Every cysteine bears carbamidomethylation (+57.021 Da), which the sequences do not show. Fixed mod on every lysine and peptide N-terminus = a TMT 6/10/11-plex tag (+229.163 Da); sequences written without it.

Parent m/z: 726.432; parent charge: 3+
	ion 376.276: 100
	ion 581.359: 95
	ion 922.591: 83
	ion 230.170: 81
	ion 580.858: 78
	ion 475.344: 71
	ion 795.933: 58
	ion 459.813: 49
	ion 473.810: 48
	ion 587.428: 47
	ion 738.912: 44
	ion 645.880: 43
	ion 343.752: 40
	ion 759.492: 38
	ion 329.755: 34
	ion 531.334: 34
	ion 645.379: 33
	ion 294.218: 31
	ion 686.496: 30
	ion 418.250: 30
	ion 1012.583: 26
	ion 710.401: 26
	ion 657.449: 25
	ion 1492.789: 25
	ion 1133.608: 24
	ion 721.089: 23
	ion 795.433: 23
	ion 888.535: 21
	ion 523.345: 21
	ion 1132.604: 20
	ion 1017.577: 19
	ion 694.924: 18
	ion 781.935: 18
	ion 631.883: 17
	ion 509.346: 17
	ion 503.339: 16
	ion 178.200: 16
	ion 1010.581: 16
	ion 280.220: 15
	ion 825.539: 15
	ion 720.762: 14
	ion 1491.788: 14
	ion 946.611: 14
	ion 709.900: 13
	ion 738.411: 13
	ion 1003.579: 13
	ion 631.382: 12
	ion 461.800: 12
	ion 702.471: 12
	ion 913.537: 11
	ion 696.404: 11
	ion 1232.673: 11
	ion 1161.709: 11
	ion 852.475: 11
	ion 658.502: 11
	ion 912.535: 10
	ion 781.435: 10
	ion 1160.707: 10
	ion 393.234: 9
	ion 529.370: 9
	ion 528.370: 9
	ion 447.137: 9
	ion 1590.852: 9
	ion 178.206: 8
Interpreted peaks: 376.276 [y1+ +K], 475.344 [y2+ +V], 702.471 [y4+ +NL], 759.492 [y5+ +G], 888.535 [y6+ +E], 1017.577 [y7+ +E], 1132.604 [y8+ +D], 1491.788 [y11+ +PYV], 1590.852 [y12+ +V], 795.933 [y12++], 587.428 [b1+ +K], 294.218 [b1++], 686.496 [b2+ +V], 343.752 [b2++], 946.611 [b4+ +PY], 473.810 [b4++], 523.345 [b5++ +V], 1160.707 [b6+ +D], 580.858 [b6++], 645.379 [b7++ +E], 709.900 [b8++ +E], 738.411 [b9++ +G], 795.433 [b10++ +N], 658.502 [a2+], 720.762 [precursor-NH3+++], 230.170 [whole tag], 581.359 [b6++ 13C], 645.880 [b7++ 13C], 1133.608 [y8+ 13C], 1161.709 [b6+ 13C], 1492.789 [y11+ 13C]
Proposed peptide: KVPYVDEEGNLVK (confidence 90%); else KNFFFFEGVARK (confidence 5%)
Modified residues: only the fixed ones
Molecular formula: C91[13C]12H168N19[15N]3O28
Explained intensity: 62%
Order not shown by the fragments: P3-Y4

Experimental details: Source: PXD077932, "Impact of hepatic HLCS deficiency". Sample species: Mus musculus. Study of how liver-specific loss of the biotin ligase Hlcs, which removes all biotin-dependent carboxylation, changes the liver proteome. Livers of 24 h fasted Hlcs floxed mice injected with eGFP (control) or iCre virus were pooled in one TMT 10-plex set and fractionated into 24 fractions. Conditions of this sample: run type: fraction series; material: liver; genotype: Hlcs floxed; time: 24 h fasted; tmt mix: eGFP-injected control and iCre-injected Hlcs liver knockout; fraction: 9. Proteins were proteolysed with trypsin. Run on Orbitrap Fusion Lumos, fragmented with HCD.